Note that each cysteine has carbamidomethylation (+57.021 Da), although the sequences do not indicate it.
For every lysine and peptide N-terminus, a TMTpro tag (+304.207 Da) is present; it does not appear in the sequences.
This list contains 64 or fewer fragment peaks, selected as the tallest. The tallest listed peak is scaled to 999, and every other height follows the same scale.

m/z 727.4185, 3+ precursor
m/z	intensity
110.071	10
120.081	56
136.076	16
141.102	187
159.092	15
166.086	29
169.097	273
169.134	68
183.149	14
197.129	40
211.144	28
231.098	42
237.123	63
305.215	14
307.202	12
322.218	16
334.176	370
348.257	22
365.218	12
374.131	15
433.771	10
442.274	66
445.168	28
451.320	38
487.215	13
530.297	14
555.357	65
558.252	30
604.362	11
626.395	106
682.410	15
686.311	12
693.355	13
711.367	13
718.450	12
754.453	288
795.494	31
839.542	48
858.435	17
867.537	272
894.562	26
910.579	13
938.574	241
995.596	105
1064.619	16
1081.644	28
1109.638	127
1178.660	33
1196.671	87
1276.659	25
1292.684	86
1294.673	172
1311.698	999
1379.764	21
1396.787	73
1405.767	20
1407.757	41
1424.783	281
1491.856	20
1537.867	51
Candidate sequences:
1) HIAQLAGNSDLILPVPAF - confident
Modified residues: only the fixed ones; Molecular formula: C95[13C]7H163N23[15N]2O27; Calculated mass: 2179.2326 Da; Mass error: +0.5 ppm; Matched intensity: 88%; Bond coverage: 16 of 17; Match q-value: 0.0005; Source protein: Gamma-enolase (Eno2, P07323); Position in protein: 133-150; Taxon: Rattus norvegicus; Measured neutral mass: 2179.234 Da; Cleavage: one end was not made by the enzyme
Peak annotations: Imm-H (110.071), Imm-F (120.081), PA-CO internal (141.102), y1 (166.086), PA internal (169.097), PV-CO internal (169.134), LP-CO internal (183.149), PV internal (197.129), LP internal (211.144), y2 (237.123), cleaved tag (305.215), y3 (334.176), PVPA internal (365.218), GNSD internal (374.131), b1 (442.274), y5 (530.297), b2 (555.357), b3 (626.395), b4 (754.453), a5 (839.542), b5 (867.537), a6 (910.579), b6 (938.574), b7 (995.596), a8 (1081.644), b8 (1109.638), b9-H2O (1178.660), b9 (1196.671), b10-NH3 (1294.673), b10 (1311.698), a11 (1396.787), b11-NH3 (1407.757), b11 (1424.783), b12 (1537.867)

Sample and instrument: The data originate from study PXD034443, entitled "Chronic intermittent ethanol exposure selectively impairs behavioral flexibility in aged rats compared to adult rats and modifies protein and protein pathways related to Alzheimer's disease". Sample source (organism): Rattus norvegicus. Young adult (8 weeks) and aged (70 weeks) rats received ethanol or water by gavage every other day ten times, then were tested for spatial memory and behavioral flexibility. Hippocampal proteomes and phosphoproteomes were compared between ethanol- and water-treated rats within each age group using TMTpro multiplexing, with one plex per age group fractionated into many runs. Conditions of this sample: material: hippocampus; time: young adult (8 weeks old at start); tmt mix: ethanol gavage and water gavage rats; fraction: 10. For digestion, trypsin was used. Instrument for these spectra: Q Exactive HF.